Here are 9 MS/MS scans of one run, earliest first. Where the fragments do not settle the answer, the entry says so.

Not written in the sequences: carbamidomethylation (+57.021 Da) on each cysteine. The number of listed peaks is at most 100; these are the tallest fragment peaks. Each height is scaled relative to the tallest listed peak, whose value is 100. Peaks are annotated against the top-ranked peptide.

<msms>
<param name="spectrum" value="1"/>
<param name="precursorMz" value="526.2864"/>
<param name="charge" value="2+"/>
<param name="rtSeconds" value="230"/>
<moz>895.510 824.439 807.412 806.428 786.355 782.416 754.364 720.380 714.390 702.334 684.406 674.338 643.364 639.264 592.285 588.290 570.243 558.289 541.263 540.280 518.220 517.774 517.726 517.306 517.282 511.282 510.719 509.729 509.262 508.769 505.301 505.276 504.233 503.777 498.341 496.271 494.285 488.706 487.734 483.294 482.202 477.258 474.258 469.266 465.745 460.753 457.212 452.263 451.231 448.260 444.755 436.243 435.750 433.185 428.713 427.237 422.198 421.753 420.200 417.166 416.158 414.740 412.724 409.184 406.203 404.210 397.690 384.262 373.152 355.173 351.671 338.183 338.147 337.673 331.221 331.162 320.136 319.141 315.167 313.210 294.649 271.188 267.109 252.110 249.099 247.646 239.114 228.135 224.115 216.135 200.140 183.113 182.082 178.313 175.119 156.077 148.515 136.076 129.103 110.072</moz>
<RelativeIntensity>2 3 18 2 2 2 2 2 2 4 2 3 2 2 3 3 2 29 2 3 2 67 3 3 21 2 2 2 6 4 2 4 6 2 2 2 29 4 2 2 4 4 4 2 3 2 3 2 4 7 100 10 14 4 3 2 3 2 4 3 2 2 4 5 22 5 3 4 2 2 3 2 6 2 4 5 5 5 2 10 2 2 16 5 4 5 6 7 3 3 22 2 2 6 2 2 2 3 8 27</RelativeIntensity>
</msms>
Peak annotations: 136.076: Y immonium, 182.082: y(1), 200.140: a(2), 228.135: b(2), 315.167: b(3), 331.162: internal-SKD, 338.183: y(2), 404.210: y(6)-NH3^2, 412.724: y(6)^2, 427.237: b(7)-NH3^2, 435.750: b(7)^2, 460.753: y(7)-NH3^2, 469.266: y(7)^2, 477.258: y(3)-NH3, 494.285: y(3), 517.282: prec-H2O^2, 517.774: prec-NH3^2, 540.280: b(5)-H2O, 541.263: b(5)-NH3, 558.289: b(5), 592.285: y(4)-NH3, 714.390: b(6), 720.380: y(5)-NH3, 806.428: y(6)-H2O, 807.412: y(6)-NH3, 824.439: y(6)
Candidate: NISKDRRY - 99%
Elemental formula: C44H74N16O14
Backbone bonds with an ion: 6 of 7
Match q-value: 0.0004
Observed mass: 1050.558 Da

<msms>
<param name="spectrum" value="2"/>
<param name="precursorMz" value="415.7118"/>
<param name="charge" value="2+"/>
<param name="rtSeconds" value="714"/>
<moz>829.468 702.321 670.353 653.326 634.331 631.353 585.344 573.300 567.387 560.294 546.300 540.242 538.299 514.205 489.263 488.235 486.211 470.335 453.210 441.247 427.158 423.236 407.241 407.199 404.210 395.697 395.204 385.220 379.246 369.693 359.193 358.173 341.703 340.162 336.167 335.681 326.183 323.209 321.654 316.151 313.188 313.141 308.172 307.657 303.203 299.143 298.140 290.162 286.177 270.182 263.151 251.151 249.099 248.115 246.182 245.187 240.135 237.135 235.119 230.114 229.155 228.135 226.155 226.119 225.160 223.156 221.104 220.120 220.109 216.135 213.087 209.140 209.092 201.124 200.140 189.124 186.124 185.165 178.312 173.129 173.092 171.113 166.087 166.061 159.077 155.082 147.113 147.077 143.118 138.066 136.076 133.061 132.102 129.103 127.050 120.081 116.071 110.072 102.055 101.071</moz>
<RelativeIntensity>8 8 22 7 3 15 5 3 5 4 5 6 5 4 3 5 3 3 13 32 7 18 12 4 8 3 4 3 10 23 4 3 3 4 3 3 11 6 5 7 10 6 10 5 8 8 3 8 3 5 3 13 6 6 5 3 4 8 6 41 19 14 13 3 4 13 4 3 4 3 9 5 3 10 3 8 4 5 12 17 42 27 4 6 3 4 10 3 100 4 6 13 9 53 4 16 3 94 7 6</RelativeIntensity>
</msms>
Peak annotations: 110.072: H immonium, 120.081: F immonium, 132.102: y(1), 171.113: y(2)-H2O, 189.124: y(2), 216.135: a(2), 226.119: b(2)-H2O, 308.172: y(3)-H2O, 313.141: b(5)-NH3^2, 321.654: b(5)^2, 326.183: y(3), 340.162: b(3)-H2O, 358.173: b(3), 407.199: prec-NH3^2, 702.321: y(6)
Candidate: KDNFHGL - 70%
Observed mass: 829.409 Da

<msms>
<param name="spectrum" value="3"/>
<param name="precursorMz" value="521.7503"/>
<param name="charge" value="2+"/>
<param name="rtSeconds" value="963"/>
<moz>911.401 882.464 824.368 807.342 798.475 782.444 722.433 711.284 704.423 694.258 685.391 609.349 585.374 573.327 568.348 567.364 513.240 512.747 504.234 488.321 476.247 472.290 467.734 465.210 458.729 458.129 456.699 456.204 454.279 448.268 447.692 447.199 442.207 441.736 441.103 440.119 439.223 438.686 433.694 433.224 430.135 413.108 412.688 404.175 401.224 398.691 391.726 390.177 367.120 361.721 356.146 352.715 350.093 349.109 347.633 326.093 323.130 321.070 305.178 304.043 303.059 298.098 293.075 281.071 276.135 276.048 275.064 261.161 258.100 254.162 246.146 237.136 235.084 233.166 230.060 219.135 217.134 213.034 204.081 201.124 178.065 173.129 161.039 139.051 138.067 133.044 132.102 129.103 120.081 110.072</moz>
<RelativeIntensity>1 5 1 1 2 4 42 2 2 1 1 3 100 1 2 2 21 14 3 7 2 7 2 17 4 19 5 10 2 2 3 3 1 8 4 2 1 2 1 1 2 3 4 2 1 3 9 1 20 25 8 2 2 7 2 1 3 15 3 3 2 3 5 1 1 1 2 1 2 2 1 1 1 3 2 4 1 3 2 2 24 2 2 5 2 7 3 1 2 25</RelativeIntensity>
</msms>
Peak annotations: 110.072: H immonium, 132.102: y(1), 133.044: a(1), 201.124: y(2)-H2O, 219.135: y(2), 254.162: internal-PR, 293.075: a(2), 298.098: internal-CH, 303.059: b(2)-H2O, 321.070: b(2), 347.633: b(5)-NH3^2, 352.715: y(6)-H2O^2, 356.146: b(5)^2, 361.721: y(6)^2, 404.175: b(6)-NH3^2, 412.688: b(6)^2, 430.135: a(3), 433.224: y(7)-NH3^2, 440.119: b(3)-H2O, 441.736: y(7)^2, 447.199: b(7)-H2O^2, 447.692: b(7)-NH3^2, 454.279: internal-PRLS, 456.204: b(7)^2, 458.129: b(3), 488.321: y(4), 512.747: prec-H2O^2, 513.240: prec-NH3^2, 567.364: y(5)-H2O, 568.348: y(5)-NH3, 585.374: y(5), 694.258: b(5)-NH3, 704.423: y(6)-H2O, 711.284: b(5), 722.433: y(6), 807.342: b(6)-NH3, 824.368: b(6), 882.464: y(7), 911.401: b(7)
Candidate: CCHPRLSL - 99%
Elemental formula: C42H71N15O12S2
Backbone bonds with an ion: 7 of 7
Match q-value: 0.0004
Observed mass: 1041.486 Da

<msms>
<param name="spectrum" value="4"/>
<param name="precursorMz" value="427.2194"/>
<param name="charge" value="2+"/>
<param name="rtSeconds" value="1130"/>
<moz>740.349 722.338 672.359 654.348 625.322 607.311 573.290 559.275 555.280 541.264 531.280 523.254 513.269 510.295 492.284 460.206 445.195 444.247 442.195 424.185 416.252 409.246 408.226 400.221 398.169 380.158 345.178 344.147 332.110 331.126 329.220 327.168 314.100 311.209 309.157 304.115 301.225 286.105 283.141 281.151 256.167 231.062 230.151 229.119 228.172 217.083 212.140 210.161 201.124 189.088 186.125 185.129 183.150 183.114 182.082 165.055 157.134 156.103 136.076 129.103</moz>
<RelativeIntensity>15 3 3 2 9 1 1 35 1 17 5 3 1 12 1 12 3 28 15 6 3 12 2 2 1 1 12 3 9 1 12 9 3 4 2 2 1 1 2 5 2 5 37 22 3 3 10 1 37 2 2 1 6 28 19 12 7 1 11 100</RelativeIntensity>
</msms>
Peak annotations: 136.076: Y immonium, 182.082: y(1), 201.124: a(2), 229.119: b(2), 281.151: y(2), 311.209: internal-TKV-H2O, 314.100: internal-N[+0.9840]DT-H2O, 327.168: internal-DTK-H2O, 329.220: internal-TKV, 332.110: internal-N[+0.9840]DT, 344.147: b(3), 345.178: internal-DTK, 409.246: y(3), 444.247: internal-DTKV, 445.195: b(4), 460.206: internal-N[+0.9840]DTK, 492.284: y(4)-H2O, 510.295: y(4), 555.280: b(5)-H2O, 573.290: b(5), 607.311: y(5)-H2O, 625.322: y(5), 654.348: b(6)-H2O, 672.359: b(6), 722.338: y(6)-H2O, 740.349: y(6)
Candidate: LN[+0.9840]DTKVY - 99%
Elemental formula: C38H60N8O14
Backbone bonds with an ion: 6 of 6
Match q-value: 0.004
Observed mass: 852.424 Da

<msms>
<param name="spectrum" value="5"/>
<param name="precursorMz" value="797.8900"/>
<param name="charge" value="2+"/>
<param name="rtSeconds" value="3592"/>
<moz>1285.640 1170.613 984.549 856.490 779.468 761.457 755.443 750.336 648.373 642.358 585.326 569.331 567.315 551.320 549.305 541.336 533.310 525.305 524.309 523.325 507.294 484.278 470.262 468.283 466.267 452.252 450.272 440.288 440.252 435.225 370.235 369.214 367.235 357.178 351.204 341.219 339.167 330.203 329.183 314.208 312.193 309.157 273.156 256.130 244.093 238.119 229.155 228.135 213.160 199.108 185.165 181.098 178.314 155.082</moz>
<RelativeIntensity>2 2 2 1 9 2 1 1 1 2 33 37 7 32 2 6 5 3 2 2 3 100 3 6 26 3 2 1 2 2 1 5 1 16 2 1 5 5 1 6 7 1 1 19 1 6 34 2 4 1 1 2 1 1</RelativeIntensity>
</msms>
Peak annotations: 642.358: b(6), 755.443: b(7), 856.490: b(8), 984.549: b(9), 1170.613: b(11), 1285.640: b(12)
Candidate: VSRLAN[+0.9840]LTQGEDQY - 80%
Observed mass: 1593.765 Da

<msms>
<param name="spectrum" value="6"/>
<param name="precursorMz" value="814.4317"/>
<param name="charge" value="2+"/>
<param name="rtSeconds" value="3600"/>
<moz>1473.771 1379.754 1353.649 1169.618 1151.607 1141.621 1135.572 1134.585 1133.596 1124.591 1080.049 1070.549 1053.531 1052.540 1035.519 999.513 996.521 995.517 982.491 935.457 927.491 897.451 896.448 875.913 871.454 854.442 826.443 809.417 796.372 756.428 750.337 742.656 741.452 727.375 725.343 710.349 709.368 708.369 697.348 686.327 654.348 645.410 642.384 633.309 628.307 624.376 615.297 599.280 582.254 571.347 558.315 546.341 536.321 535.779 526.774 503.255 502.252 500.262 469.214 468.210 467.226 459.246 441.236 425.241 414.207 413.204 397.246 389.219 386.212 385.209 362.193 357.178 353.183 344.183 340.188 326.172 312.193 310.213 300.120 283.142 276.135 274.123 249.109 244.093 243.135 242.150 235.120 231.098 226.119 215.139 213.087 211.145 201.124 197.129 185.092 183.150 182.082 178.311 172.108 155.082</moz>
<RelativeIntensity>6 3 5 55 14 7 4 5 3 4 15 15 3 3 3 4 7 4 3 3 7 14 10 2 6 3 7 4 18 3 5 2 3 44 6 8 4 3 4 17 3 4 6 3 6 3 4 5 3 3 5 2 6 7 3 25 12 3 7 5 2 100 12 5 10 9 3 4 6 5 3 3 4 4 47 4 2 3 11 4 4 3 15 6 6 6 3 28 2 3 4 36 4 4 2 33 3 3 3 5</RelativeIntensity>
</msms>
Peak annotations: 215.139: a(2), 231.098: y(2)-H2O, 243.135: b(2), 249.109: y(2), 310.213: internal-VPI, 326.172: b(3)-H2O, 340.188: internal-PIE, 344.183: b(3), 362.193: y(3), 425.241: b(4)-H2O, 441.236: y(4)-H2O, 459.246: y(4), 500.262: b(9)^2, 526.774: b(10)-H2O^2, 535.779: b(10)^2, 558.315: y(5), 571.347: b(5), 624.376: b(6)-H2O, 642.384: b(6), 756.428: b(7), 871.454: b(8), 982.491: b(9)-NH3, 999.513: b(9), 1052.540: b(10)-H2O, 1053.531: b(10)-NH3, 1070.549: b(10), 1141.621: a(11), 1151.607: b(11)-H2O, 1169.618: b(11), 1379.754: b(13)
Candidate: ELTVKANDQAVPIET - 99%
Elemental formula: C70H118N18O26
Backbone bonds with an ion: 11 of 14
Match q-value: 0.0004
Observed mass: 1626.849 Da

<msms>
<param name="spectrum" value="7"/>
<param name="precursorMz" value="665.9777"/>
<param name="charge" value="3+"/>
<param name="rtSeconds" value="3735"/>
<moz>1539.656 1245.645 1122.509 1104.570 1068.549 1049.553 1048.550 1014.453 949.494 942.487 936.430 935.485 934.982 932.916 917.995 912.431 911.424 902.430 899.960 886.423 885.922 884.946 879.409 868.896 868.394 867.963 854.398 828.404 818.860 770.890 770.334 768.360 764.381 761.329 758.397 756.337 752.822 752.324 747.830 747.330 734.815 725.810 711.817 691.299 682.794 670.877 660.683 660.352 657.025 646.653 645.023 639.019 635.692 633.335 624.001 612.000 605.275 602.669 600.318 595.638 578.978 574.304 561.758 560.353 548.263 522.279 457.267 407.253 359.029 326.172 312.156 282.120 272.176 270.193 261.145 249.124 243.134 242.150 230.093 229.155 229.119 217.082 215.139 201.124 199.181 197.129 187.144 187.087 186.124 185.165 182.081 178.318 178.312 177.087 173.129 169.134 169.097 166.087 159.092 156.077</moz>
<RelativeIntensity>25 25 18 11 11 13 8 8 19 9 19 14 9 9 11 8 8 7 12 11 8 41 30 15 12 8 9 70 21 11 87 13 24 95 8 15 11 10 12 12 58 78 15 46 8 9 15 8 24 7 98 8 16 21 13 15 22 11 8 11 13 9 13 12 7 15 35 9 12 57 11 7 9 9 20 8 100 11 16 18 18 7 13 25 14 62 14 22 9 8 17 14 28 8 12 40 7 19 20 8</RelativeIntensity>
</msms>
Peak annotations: 159.092: W immonium, 243.134: y(2)-H2O, 261.145: y(2), 270.193: b(2), 326.172: internal-PVE, 407.253: b(3), 457.267: y(4), 522.279: b(4), 561.758: b(9)^2, 605.275: b(10)^2, 691.299: b(12)^2, 725.810: b(13)-H2O^2, 734.815: b(13)^2, 761.329: b(14)-H2O^2, 764.381: b(6), 770.334: b(14)^2, 818.860: b(15)^2, 868.394: b(16)^2, 868.896: b(16)^2+i, 879.409: b(7), 932.916: b(17)^2, 936.430: b(8), 1122.509: b(9), 1539.656: b(14)
Candidate: RLHDNQN[+0.9840]GWSGDSAPVEL - 98%
Elemental formula: C84H126N26O31
Backbone bonds with an ion: 14 of 17
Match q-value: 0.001
Observed mass: 1994.911 Da

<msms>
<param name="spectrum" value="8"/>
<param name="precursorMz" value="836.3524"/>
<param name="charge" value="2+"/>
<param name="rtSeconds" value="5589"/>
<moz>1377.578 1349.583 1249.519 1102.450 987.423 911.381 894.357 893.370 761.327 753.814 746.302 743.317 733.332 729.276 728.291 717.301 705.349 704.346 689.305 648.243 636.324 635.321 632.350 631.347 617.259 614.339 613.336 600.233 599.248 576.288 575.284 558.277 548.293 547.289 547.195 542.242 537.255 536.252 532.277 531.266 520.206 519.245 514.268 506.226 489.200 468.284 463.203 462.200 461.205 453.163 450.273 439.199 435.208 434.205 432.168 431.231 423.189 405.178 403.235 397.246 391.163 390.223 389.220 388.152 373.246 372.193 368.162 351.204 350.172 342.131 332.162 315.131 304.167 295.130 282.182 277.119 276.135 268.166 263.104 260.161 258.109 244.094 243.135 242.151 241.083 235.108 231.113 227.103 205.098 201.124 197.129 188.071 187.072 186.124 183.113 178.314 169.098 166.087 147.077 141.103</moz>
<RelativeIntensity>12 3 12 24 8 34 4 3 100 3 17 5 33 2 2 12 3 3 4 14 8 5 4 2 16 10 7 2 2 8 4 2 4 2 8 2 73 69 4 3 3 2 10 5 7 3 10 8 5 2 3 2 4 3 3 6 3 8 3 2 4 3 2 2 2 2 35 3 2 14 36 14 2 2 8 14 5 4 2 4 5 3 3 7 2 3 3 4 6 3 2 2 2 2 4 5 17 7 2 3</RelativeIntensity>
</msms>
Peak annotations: 166.087: y(1), 277.119: y(2)-H2O, 295.130: y(2), 342.131: internal-PED, 391.163: internal-DFQ, 405.178: y(3)-H2O, 423.189: y(3), 432.168: b(3), 489.200: internal-PEDF, 520.206: internal-EDFQ, 547.195: b(4), 617.259: internal-PEDFQ, 648.243: b(5), 733.332: a(6), 743.317: b(6)-H2O, 746.302: internal-PEDFQE, 753.814: b(12)^2, 761.327: b(6), 893.370: y(7)-H2O, 894.357: y(7)-NH3, 911.381: y(7), 987.423: b(8), 1102.450: b(9), 1249.519: b(10), 1349.583: a(11), 1377.578: b(11)
Candidate: RCN[+0.9840]DTIPEDFQEF - 99%
Elemental formula: C71H102N18O27S
Backbone bonds with an ion: 9 of 12
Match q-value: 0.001
Observed mass: 1670.690 Da

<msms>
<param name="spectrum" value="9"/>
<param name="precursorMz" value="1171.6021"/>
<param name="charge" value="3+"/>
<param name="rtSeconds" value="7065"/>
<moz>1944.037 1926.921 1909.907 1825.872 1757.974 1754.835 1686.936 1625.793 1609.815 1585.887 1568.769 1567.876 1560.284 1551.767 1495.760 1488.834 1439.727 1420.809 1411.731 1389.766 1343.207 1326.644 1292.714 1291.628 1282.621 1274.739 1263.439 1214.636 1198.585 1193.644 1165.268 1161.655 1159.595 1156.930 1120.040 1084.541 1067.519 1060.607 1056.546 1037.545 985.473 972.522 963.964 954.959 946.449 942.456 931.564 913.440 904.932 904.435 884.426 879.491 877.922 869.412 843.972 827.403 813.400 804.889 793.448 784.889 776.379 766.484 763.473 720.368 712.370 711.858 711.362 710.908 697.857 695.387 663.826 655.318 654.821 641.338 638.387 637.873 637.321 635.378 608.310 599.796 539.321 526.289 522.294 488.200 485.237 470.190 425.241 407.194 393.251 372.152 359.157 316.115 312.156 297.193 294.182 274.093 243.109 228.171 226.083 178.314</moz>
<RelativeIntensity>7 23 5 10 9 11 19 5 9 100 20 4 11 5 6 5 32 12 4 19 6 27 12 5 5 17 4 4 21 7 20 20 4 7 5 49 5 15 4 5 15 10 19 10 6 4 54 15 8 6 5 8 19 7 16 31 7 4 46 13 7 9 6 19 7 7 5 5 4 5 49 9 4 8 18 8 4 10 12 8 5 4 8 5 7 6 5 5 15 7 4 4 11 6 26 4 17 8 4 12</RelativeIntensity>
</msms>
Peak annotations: 226.083: b(2)-NH3, 228.171: internal-VK, 243.109: b(2), 294.182: y(2), 297.193: internal-PAK, 312.156: internal-PVN[+0.9840], 316.115: internal-EGE, 359.157: internal-GEAT, 372.152: b(3), 393.251: y(3), 425.241: internal-PVN[+0.9840]L, 485.237: b(4), 522.294: y(4), 526.289: internal-PVN[+0.9840]LT, 539.321: internal-PAKLE, 599.796: b(11)^2, 635.378: y(5), 637.873: y(11)^2, 638.387: internal-PAKLEV, 641.338: b(5), 654.821: b(12)-H2O^2, 655.318: b(12)-NH3^2, 663.826: b(12)^2, 695.387: y(12)^2, 711.362: b(13)-H2O^2, 711.858: b(13)-NH3^2, 712.370: b(6), 720.368: b(13)^2, 763.473: y(6), 776.379: b(14)-NH3^2, 784.889: b(14)^2, 793.448: y(14)^2, 804.889: b(15)-NH3^2, 813.400: b(15)^2, 827.403: b(7), 843.972: y(15)^2, 869.412: b(16)-NH3^2, 877.922: b(16)^2, 879.491: y(16)^2, 884.426: b(8), 904.435: b(17)-H2O^2, 904.932: b(17)-NH3^2, 913.440: b(17)^2, 931.564: y(8), 954.959: b(18)-H2O^2, 963.964: b(18)^2, 972.522: y(18)^2, 985.473: b(9), 1056.546: a(10), 1060.607: y(9), 1067.519: b(10)-NH3, 1084.541: b(10), 1161.655: y(10), 1165.268: prec-H2O^3, 1198.585: b(11), 1214.636: y(22)^2, 1274.739: y(11), 1282.621: b(24)-NH3^2, 1326.644: b(12), 1343.207: y(25)^2, 1389.766: y(12), 1411.731: a(13), 1439.727: b(13), 1488.834: y(13), 1495.760: b(28)^2, 1560.284: b(29)^2, 1567.876: y(14)-H2O, 1568.769: b(14), 1585.887: y(14), 1609.815: b(30)^2, 1625.793: b(15), 1686.936: y(15), 1754.835: b(16), 1757.974: y(16), 1825.872: b(17), 1909.907: b(18)-NH3, 1926.921: b(18), 1944.037: y(18)
Candidate: NQELRADGTVNQIEGEATPVN[+0.9840]LTEPAKLEVKF as its M+1 isotope - 90%
Elemental formula: C152H247N41O54
Backbone bonds with an ion: 28 of 31
Observed mass: 3511.784 Da (M+1 peak)

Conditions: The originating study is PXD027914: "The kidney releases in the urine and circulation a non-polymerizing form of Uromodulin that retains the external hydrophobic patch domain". This sample is of Homo sapiens origin. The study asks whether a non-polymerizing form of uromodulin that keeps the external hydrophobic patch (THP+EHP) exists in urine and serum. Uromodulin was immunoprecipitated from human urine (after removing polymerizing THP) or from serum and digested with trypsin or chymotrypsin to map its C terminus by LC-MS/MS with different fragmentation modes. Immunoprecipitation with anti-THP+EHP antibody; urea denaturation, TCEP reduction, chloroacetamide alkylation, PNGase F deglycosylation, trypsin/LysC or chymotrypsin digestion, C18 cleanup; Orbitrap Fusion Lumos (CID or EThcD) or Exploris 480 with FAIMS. Sample details: method: Orbitrap Fusion Lumos, chymotrypsin digest, EThcD. enzyme=chymotrypsin. Peptide fragmentation: HCD.